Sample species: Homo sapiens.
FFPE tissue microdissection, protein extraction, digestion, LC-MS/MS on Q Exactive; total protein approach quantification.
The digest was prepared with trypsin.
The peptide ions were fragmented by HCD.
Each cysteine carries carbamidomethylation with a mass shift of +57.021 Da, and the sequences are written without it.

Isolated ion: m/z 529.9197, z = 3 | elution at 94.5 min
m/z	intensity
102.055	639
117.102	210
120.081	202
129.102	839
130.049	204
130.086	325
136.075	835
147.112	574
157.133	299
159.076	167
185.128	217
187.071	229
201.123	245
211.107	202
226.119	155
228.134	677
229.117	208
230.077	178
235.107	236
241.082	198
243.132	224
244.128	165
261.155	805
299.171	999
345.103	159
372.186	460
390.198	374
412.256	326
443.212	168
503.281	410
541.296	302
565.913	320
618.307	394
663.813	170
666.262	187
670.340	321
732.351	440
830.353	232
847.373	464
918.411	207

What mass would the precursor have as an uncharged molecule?
It is 1586.737 Da, since (m/z − 1.00728) × 3 gives that value.

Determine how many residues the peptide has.
Residues: 14.

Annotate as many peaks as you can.
y1 +K 147.11
y2 +N 261.16
y3 +E 390.20
y4 +L 503.28
y5 +D 618.31
y6 +N 732.35
y7 +N[Deamidated] 847.37
y8 +A 918.41
b2 +VQ 228.13
b3 +A 299.17
b4 +L 412.26
b5 +E 541.30
b6 +E 670.34
y1-H2O 129.10
y1-NH3 130.09
y2-NH3 244.13
y3-H2O 372.19
y7-NH3 830.35
b2-NH3 211.11
AL-CO internal 157.13
AN[Deamidated]-CO internal 159.08
AL internal 185.13
AN[Deamidated] internal 187.07
DL-CO internal 201.12
DL internal 229.12
N[Deamidated]N internal 230.08
LE internal 243.13
N[Deamidated]ND internal 345.10
ALEE internal 443.21
immonium E 102.06

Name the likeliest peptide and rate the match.
1) VQALEEAN[Deamidated]NDLENK [95%]
2) VQALEEANN[Deamidated]DLENK [5%]

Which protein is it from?
Keratin, type I cytoskeletal 9 (KRT9, P35527), residues 171 to 184.

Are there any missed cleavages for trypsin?
The peptide contains none.

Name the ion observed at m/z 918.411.
The identity of the m/z 918.411 peak is y8: the last 8 residues (ANNDLENK), charge 1+.